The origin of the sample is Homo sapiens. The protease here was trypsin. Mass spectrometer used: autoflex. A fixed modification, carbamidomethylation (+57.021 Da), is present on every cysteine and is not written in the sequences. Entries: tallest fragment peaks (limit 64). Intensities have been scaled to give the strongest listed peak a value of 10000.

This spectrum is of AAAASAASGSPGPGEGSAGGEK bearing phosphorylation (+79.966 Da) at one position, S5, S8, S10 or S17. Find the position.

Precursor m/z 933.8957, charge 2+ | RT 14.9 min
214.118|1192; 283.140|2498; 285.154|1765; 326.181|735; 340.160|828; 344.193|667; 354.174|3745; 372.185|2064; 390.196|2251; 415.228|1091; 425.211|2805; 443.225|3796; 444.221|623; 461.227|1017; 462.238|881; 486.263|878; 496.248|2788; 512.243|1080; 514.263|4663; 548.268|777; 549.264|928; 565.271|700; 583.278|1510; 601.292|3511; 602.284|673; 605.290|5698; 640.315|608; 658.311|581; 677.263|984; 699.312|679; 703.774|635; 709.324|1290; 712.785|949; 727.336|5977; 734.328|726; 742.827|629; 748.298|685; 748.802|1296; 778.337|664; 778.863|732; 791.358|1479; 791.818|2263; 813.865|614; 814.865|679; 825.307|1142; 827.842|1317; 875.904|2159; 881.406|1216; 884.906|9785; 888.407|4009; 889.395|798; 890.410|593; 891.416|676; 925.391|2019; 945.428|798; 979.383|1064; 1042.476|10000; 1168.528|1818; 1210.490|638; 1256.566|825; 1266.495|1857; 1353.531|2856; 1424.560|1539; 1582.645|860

The evidence from b8 at 601.292, b9 at 658.311 and y14 at 1266.495 fits S10 and not S8. b7 at 514.263, b8 at 601.292 and y15 at 1353.531 can be matched with the modification on S10, but not with it on S5. The modification must be on S10, not on S17, to fit y7 at 605.290, y10 at 888.407 and y12 at 1042.476. Modification site S10, peptide AAAASAASGS(+79.97)PGPGEGSAGGEK.

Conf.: secure
Fragment ions: 214.118 [b3]; 285.154 [b4]; 344.193 [a5]; 354.174 [b5-18]; 372.185 [b5]; 390.196 [y4]; 415.228 [a6]; 425.211 [b6-18]; 443.225 [b6]; 461.227 [y5]; 486.263 [a7]; 496.248 [b7-18]; 514.263 [b7]; 548.268 [y6]; 583.278 [b8-18]; 601.292 [b8]; 605.290 [y7]; 640.315 [b9-18]; 658.311 [b9]; 677.263 [y15^2]; 699.312 [y17-98^2]; 703.774 [y16-18^2]; 712.785 [y16^2]; 727.336 [b10-98]; 734.328 [y8]; 742.827 [y18-98^2]; 748.298 [y17^2]; 791.358 [y9]; 791.818 [y18^2]; 813.865 [y20-98^2]; 825.307 [b10]; 881.406 [b12-98]; 884.906 [precursor-98^2]; 888.407 [y10]; 925.391 [precursor-17^2]; 945.428 [y11]; 979.383 [b12]; 1042.476 [y12]; 1168.528 [y14-98]; 1266.495 [y14]; 1353.531 [y15]; 1424.560 [y16]; 1582.645 [y18]